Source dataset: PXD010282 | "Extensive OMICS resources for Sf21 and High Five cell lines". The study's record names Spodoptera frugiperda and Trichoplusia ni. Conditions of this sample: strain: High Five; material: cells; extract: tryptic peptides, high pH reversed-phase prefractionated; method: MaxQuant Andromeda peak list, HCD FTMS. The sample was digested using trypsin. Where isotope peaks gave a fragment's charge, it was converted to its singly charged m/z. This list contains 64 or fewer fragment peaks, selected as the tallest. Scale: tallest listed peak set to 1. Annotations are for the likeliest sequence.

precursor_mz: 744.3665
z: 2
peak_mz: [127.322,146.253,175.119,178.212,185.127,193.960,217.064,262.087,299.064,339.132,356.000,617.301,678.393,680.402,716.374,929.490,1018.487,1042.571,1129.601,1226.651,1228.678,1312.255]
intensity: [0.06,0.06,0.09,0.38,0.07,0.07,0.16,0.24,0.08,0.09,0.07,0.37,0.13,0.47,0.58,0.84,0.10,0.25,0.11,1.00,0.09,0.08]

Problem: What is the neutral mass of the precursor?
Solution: 1486.718 Da = 2 × (m/z − 1.00728).

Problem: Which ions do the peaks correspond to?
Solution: 175.12 -> y1; 617.30 -> y5; 716.37 -> y6; 929.49 -> y8; 1042.57 -> y9; 1129.60 -> y10; 1226.65 -> y11; 262.09 -> b2

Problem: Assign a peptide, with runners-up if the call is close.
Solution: M(ox)NPSINVVAQENR (almost certain)

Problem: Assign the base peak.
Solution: Assignment for m/z 1226.651: y11, i.e. the last 11 residues (PSINVVAQENR), charge 1+.

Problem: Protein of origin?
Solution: E1 ubiquitin-activating enzyme (LOC113501820, A0A7E5WEQ8, Trichoplusia ni), residues 528 to 540.

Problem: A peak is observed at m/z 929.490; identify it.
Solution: m/z 929.490 is identified as y8, representing the last 8 residues (NVVAQENR), charge 1+.

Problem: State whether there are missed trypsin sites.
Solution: Missed cleavages: none.